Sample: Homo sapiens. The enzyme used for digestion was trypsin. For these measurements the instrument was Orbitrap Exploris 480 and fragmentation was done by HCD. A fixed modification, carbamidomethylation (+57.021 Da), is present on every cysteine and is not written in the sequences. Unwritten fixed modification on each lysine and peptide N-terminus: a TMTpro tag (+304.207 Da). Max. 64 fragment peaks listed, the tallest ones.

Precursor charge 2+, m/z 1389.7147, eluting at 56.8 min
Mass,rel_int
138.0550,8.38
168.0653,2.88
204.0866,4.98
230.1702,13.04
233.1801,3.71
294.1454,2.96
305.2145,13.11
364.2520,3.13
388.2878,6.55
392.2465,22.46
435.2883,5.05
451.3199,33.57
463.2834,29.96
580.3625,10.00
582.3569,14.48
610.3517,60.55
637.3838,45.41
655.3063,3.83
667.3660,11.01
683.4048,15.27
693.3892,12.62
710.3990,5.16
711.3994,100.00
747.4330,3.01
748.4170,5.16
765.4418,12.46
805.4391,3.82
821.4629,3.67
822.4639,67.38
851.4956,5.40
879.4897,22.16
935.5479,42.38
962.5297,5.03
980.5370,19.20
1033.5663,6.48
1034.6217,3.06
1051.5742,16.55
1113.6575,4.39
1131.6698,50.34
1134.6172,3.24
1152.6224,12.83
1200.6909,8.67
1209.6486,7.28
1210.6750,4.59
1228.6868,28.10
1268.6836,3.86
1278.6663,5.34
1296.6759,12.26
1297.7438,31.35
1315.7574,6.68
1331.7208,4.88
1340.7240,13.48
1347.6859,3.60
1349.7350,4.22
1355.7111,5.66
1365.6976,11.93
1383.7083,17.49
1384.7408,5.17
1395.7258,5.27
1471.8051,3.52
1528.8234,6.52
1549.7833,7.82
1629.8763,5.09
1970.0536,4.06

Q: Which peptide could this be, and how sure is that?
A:
- SAFTPATATGSSPS(ph)PVLGQGEK 99%

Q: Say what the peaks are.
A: 451.3199 is y(1), 580.3625 is y(2), 637.3838 is y(3), 765.4418 is y(4), 822.4639 is y(5), 935.5479 is y(6), 1034.6217 is y(7), 1131.6698 is y(8), 1395.7258 is y(10), 392.2465 is b(1), 463.2834 is b(2), 610.3517 is b(3), 711.3994 is b(4), 879.4897 is b(6), 980.5370 is b(7), 1051.5742 is b(8), 1152.6224 is b(9), 1209.6486 is b(10), 1296.6759 is b(11), 1383.7083 is b(12), 747.4330 is y(4)-H2O, 748.4170 is y(4)-NH3, 805.4391 is y(5)-NH3, 1113.6575 is y(8)-H2O, 1200.6909 is y(9)-H3PO4, 1297.7438 is y(10)-H3PO4, 1471.8051 is y(12)-H3PO4, 1528.8234 is y(13)-H3PO4, 1629.8763 is y(14)-H3PO4, 1970.0536 is y(18)-H3PO4, 693.3892 is b(4)-H2O, 962.5297 is b(7)-H2O, 1033.5663 is b(8)-H2O, 1134.6172 is b(9)-H2O, 1278.6663 is b(11)-H2O, 1365.6976 is b(12)-H2O, 1549.7833 is b(14)-H3PO4, 364.2520 is a(1), 435.2883 is a(2), 582.3569 is a(3), 683.4048 is a(4), 851.4956 is a(6), 1268.6836 is a(11), 1355.7111 is a(12), 1340.7240 is p-H3PO4²⁺, 305.2145 is whole tag

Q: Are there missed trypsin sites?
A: The peptide contains none.

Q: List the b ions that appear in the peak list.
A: b1, b2, b3, b4, b6, b7, b8, b9, b10, b11 and b12.

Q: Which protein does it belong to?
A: Intersectin-1 (ITSN1, Q15811), residues 891 to 912.

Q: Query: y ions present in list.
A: y1, y2, y3, y4, y5, y6, y7, y8 and y10.